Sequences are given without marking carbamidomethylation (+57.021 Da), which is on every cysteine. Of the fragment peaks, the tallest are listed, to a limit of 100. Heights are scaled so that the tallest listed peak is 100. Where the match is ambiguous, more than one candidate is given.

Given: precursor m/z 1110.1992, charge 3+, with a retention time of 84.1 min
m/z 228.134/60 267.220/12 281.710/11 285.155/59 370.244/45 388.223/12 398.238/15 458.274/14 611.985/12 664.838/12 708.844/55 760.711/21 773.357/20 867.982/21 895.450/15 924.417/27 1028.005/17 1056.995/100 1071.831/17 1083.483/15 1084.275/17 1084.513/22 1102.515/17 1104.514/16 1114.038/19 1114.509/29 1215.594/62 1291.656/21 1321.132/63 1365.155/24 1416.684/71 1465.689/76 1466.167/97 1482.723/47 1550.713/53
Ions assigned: 1056.995: y19^2+, 1465.689: y27^2+, 1416.684: y13, 1321.132: y24^2+, 1215.594: b12, 228.134: b2, 285.155: b3, 708.844: y13^2+, 1550.713: y29^2+, 370.244: a4, 1084.513: b11-H2O, 773.357: y14^2+, 1102.515: b11, 1104.514: y20-H2O^2+, 398.238: b4, 388.223: y4
Assignment: VQGISDSPNGFLPNNLEEPACLENSEKPSGK as its M+1 isotope (probable)
Modifications: only the fixed ones
Monoisotopic mass: 3326.5725 Da
From protein: BCL-6 corepressor-like protein 1 (BCORL1, Q5H9F3)
Protein's organism: Homo sapiens
Precursor neutral mass: 3327.576 Da (M+1 peak)
Stretches of unproven order: V1-Q2, S5-S7, P8-F11, P13-E17, P19-K27, P28-K31

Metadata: Organism of origin: Homo sapiens. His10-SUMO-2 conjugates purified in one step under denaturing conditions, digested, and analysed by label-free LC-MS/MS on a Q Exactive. Experimental condition: strain: U2OS; treatment: untreated; time: 0 h; extract: His10-SUMO-2 conjugate purification (denaturing). The digesting enzyme was trypsin. Peptides were fragmented with HCD.